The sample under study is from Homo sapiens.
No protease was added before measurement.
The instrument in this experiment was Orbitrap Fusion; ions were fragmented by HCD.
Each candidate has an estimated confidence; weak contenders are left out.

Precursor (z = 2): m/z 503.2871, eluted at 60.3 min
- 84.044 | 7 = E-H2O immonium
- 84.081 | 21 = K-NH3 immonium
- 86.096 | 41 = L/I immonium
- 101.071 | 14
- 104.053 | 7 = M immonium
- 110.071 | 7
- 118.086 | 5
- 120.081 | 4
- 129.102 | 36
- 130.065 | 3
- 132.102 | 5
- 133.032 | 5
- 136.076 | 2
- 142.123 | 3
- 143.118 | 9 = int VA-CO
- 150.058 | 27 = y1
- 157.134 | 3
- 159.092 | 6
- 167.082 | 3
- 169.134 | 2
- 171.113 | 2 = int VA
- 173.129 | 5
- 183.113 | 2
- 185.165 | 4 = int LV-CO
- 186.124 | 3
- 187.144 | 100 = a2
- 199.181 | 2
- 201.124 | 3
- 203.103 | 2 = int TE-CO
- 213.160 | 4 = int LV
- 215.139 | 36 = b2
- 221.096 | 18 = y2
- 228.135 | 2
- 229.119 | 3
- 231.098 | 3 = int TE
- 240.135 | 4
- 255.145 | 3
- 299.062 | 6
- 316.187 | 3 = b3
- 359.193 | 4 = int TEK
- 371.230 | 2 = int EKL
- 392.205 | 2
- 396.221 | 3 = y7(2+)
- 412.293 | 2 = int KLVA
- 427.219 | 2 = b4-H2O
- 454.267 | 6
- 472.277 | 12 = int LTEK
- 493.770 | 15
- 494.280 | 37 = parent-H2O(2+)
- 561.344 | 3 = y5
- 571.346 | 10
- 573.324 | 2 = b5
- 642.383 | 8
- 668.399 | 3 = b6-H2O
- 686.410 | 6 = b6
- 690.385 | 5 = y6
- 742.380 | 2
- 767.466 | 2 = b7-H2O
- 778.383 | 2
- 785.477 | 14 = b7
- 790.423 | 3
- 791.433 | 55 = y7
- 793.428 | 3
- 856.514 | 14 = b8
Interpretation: TLTEKLVAM
ID confidence: very strong, 99%
Alternative assignments: n/a
Modifications: none
Formula: C44H80N10O14S
Theoretical neutral mass: 1004.5576 Da
Mass error: +2.0 ppm
Intensity explained: 71%
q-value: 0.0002
Species: Homo sapiens
Observed mass: 1004.560 Da
Residues the ladder does not order: T1-L2